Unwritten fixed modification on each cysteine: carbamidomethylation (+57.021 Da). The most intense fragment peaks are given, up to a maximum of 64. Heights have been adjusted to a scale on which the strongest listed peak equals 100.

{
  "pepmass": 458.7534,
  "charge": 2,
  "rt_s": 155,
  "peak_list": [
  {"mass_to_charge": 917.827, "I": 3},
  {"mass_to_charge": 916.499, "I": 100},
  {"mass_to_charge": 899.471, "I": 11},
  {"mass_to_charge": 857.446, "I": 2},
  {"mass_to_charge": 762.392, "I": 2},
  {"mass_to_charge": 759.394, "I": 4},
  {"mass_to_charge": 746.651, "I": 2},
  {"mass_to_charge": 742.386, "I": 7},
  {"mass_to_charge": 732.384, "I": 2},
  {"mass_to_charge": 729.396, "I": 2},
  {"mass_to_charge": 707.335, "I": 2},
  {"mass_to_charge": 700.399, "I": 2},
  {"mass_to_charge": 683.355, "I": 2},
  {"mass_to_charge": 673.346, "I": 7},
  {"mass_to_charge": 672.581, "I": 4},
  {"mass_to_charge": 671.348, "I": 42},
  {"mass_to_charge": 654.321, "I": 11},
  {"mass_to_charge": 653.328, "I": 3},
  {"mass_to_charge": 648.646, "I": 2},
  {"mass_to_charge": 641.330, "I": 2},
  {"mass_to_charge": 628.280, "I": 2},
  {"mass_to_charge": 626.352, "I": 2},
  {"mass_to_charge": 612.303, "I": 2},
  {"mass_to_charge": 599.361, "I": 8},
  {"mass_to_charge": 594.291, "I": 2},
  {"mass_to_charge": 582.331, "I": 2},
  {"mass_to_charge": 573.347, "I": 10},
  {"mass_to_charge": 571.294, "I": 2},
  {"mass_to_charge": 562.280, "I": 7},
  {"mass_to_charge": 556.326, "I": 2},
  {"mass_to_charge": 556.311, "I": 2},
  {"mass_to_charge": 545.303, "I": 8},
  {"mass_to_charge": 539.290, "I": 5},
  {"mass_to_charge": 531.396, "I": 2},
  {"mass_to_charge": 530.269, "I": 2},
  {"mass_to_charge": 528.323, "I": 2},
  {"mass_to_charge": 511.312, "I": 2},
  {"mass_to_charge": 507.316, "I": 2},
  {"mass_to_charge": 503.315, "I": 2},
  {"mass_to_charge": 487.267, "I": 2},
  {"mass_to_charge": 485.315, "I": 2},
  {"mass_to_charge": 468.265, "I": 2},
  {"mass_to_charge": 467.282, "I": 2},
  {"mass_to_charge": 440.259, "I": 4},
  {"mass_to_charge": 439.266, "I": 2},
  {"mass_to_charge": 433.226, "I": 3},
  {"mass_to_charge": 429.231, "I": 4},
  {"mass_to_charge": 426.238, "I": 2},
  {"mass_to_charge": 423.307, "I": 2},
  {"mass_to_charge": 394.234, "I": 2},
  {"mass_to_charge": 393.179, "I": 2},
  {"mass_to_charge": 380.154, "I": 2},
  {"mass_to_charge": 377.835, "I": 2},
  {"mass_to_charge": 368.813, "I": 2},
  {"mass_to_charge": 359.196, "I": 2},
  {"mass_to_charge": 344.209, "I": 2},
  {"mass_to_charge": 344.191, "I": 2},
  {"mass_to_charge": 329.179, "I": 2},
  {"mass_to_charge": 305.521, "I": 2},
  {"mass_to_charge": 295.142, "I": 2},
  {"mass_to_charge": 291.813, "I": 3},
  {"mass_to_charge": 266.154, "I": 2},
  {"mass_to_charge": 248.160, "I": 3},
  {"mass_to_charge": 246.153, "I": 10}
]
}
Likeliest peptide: RSQIADAR (confidence 90%)
Modifications: none
Calculated monoisotopic mass: 915.4886 Da
Error: +3.9 ppm
Share of listed intensity explained: 56%
Bond coverage: 4 of 7
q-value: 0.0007
Protein's organism: Brucella abortus
Precursor neutral mass: 915.492 Da
Stretches of unproven order: R1-Q3, I4-A5
Ions assigned: [(246.153, "y2 +AR"), (545.303, "y5 +IAD"), (556.326, "b5"), (671.348, "b6 +D"), (742.386, "b7 +A"), (468.265, "b4-NH3"), (539.290, "b5-NH3"), (653.328, "b6-H2O"), (654.321, "b6-NH3"), (344.209, "a3"), (528.323, "a5"), (916.499, "precursor")]

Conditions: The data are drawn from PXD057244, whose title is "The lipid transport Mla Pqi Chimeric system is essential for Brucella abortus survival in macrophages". Species sampled: Brucella abortus. Experimental condition: material: cell lysate; extract: Strep-tag affinity pull-down of MpcA (MagStrep XT beads). The proteins were cleaved with trypsin. Acquisition instrument: timsTOF Pro.